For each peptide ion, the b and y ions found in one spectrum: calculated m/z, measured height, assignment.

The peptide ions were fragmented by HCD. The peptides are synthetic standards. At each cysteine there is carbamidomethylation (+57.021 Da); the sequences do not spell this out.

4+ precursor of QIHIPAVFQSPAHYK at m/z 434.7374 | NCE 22
147.11 , 14 y1
295.18 , 8 b5++
308.17 , 19 y5++
310.18 , 9 y2
326.50 , 21 y8+++
330.70 , 10 b6++
351.68 , 14 y6++
359.52 , 7 y9+++
379.21 , 49 b3
415.55 , 100 y11+++
415.71 , 14 y7++
447.24 , 3 y3
453.76 , 9 b8++
489.25 , 70 y8++
492.29 , 30 b4
518.27 , 13 y4
538.78 , 35 y9++
574.30 , 26 y10++
615.32 , 65 y5
622.82 , 60 y11++
660.38 , 30 b6
702.36 , 53 y6
759.45 , 21 b7
830.42 , 14 y7
906.52 , 2 b8
977.48 , 4 y8

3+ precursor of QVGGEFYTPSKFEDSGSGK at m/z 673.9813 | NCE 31
147.11 , 23 y1
204.13 , 18 y2
228.13 , 16 b2
291.17 , 10 y3
348.19 , 8 y4
435.22 , 40 y5
477.73 , 9 y9++
521.25 , 7 y10++
550.25 , 17 y6
569.77 , 100 y11++
618.29 , 6 b6
620.30 , 57 y12++
679.29 , 19 y7
701.83 , 29 y13++
775.36 , 46 y14++
826.36 , 44 y8
839.88 , 14 y15++
868.39 , 10 y16++
896.90 , 74 y17++
946.44 , 10 y18++
954.45 , 15 y9
1041.48 , 15 y10
1138.54 , 67 y11
1239.59 , 16 y12

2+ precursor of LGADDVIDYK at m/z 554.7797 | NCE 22
147.11 , 7 y1
171.11 , 52 b2
242.15 , 20 b3
310.18 , 53 y2
357.18 , 18 b4
425.20 , 23 y3
469.73 , 11 y8++
472.20 , 10 b5
498.24 , 5 y9++
538.29 , 26 y4
571.27 , 13 b6
637.36 , 15 y5
684.36 , 7 b7
752.38 , 24 y6
799.38 , 29 b8
867.41 , 40 y7
938.45 , 58 y8
962.45 , 3 b9
995.47 , 100 y9

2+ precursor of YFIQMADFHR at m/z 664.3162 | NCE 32
175.12 , 68 y1
311.14 , 100 b2
459.25 , 56 y3
574.27 , 36 y4
645.31 , 38 y5
776.35 , 50 y6
904.41 , 56 y7

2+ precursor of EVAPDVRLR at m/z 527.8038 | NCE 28
175.12 , 26 y1
229.12 , 38 b2
272.19 , 100 y4++
288.20 , 7 y2
300.16 , 14 b3
378.23 , 79 y6++
413.75 , 78 y7++
444.30 , 4 y3
463.28 , 75 y8++
512.24 , 11 b5
543.37 , 43 y4
658.40 , 6 y5
755.45 , 54 y6
767.40 , 6 b7
826.49 , 25 y7
880.49 , 13 b8

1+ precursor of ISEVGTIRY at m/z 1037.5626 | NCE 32
201.12 , 7 b2
330.17 , 21 b3
338.18 , 11 y2
429.23 , 11 b4
451.27 , 14 y3
486.26 , 4 b5
552.31 , 4 y4
587.30 , 13 b6
609.34 , 10 y5
700.39 , 6 b7
708.40 , 100 y6
837.45 , 6 y7
856.49 , 59 b8
924.48 , 6 y8

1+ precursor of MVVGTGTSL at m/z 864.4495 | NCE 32
219.13 , 27 y2
231.12 , 100 b2
320.18 , 10 y3
330.18 , 21 b3
387.21 , 21 b4
478.25 , 17 y5
488.25 , 16 b5
535.27 , 32 y6
545.28 , 8 b6
634.34 , 35 y7
733.41 , 8 y8

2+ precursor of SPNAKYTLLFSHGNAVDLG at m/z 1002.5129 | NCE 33
185.09 , 58 b2
299.14 , 80 b3
370.17 , 100 b4
498.27 , 46 b5
661.33 , 44 b6
680.36 , 25 b12++
765.89 , 62 b14++
782.38 , 38 y8
801.41 , 92 b15++
908.45 , 63 b17++
1242.65 , 34 y12
1506.76 , 45 y14

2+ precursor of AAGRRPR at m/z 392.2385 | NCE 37
143.08 , 47 b2
175.12 , 100 y1
256.66 , 13 b5++
272.17 , 55 y2
356.20 , 16 b4
512.31 , 13 b5

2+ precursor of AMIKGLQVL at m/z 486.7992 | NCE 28
132.10 , 45 y1
203.08 , 24 b2
231.17 , 33 y2
307.69 , 1 b6++
316.17 , 4 b3
359.23 , 2 y3
371.72 , 20 b7++
421.25 , 2 b8++
444.26 , 2 b4
501.29 , 4 b5
614.37 , 19 b6
657.43 , 12 y6
742.43 , 100 b7
770.51 , 29 y7
841.50 , 37 b8
901.55 , 2 y8

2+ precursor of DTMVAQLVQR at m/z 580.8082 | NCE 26
175.12 , 10 y1
217.08 , 12 b2
303.18 , 11 y2
348.12 , 28 b3
402.25 , 16 y3
447.19 , 13 b4
472.77 , 9 y8++
515.33 , 17 y4
518.23 , 6 b5
643.39 , 28 y5
714.43 , 100 y6
759.37 , 3 b7
813.49 , 42 y7
858.44 , 3 b8
944.53 , 14 y8

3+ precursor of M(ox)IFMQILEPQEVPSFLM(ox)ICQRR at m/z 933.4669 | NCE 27
175.12 , 13 y1
261.13 , 31 b2
408.20 , 44 b3
539.24 , 12 b4
662.34 , 11 y10++
667.29 , 11 b5
780.38 , 17 b6
888.95 , 94 y14++
893.46 , 12 b7
953.47 , 28 y15++
1010.01 , 100 y16++
1066.55 , 43 y17++
1130.58 , 48 y18++
1196.10 , 22 y19++
1269.64 , 38 y20++

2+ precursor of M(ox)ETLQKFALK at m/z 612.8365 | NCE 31
147.11 , 85 y1
260.20 , 46 y2
277.09 , 64 b2
331.23 , 29 y3
378.13 , 33 b3
424.27 , 3 y7++
447.72 , 3 b7++
474.80 , 42 y8++
478.30 , 39 y4
483.24 , 3 b8++
491.22 , 11 b4
539.32 , 11 y9++
539.78 , 2 b9++
606.40 , 48 y5
619.28 , 11 b5
734.46 , 55 y6
747.37 , 4 b6
847.54 , 73 y7
894.44 , 11 b7
948.59 , 100 y8
965.48 , 31 b8
1077.63 , 15 y9
1078.56 , 21 b9